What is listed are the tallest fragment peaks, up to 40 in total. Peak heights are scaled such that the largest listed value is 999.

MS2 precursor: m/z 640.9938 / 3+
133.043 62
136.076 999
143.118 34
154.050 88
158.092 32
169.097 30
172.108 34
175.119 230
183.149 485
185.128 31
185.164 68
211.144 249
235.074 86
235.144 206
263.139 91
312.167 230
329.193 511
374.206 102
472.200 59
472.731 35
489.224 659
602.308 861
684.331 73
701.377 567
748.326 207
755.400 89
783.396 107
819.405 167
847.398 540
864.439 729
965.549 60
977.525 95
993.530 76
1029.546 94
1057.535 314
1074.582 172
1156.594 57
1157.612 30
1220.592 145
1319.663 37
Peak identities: y(1)+ (175.119), y(3)+ (329.193), y(4)+ (489.224), y(5)+ (602.308), y(6)+ (701.377), y(7)+ (864.439), y(8)+ (977.525), y(9)+ (1074.582), b(2)+ (235.074), b(6)+ (748.326), b(7)+ (847.398), b(8)++ (472.731), b(9)+ (1057.535), b(10)+ (1220.592), b(11)+ (1319.663), y(1)-NH3+ (158.092), y(3)-NH3+ (312.167), y(4)-NH3+ (472.200), b(6)-CH4SO+ (684.331), b(7)-CH4SO+ (783.396), b(9)-CH4SO+ (993.530), b(10)-CH4SO+ (1156.594), a(7)+ (819.405), a(9)+ (1029.546), internal-PI-CO (183.149), internal-PI (211.144), internal-YV-CO (235.144), internal-YV (263.139), internal-PIY (374.206), imm C(cam) (133.043), imm Y (136.076)
Candidates, best first: {"SM[Oxidation]LDREVPIYVLC[Carbamidomethyl]PGR": 0.99}
PTMs: oxidation on M2 and carbamidomethylation on C13; Bond coverage: 10 of 15; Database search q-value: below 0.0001; Measured neutral mass: 1919.960 Da; Residues the ladder does not order: S1-M2, L3-E6, P14-G15

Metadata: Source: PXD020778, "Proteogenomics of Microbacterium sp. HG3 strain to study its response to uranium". The sample derives from Microbacterium sp. The proteins were cleaved with trypsin. Spectra were acquired on Q Exactive HF.